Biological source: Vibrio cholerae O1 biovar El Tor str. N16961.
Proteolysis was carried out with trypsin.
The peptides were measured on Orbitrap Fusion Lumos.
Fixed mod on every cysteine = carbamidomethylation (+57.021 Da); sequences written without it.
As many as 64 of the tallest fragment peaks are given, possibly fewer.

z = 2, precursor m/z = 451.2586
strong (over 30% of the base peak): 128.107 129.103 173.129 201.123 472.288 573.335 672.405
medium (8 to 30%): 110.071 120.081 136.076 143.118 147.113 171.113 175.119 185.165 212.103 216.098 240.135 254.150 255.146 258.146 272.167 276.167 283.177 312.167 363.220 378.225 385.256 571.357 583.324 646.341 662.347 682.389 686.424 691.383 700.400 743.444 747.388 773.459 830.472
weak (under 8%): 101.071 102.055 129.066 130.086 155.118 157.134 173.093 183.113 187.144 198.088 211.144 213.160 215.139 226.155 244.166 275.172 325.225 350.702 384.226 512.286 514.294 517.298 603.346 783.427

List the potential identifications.
AGSLTSPLR (0.99)

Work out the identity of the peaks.
472.288 is y4+, 573.335 is y5+, 175.119 is y1+, 385.256 is y3+, 216.098 is b3+, 686.424 is y6+, 378.225 is y7-H2O++, 240.135 is GSL-H2O internal, 258.146 is GSL internal, 830.472 is y8+, 773.459 is y7+, 198.088 is b3-H2O+, 129.066 is b2+, 101.071 is a2+

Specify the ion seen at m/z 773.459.
m/z: 773.459 | Ion: y7+ | Description: the last 7 residues (SLTSPLR), charge 1+

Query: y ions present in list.
y1, y3, y4, y5, y6, y7 and y8.

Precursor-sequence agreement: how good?
The calculated m/z comes out at 451.2587, for an error of -0.3 ppm.

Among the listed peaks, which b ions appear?
b2 and b3.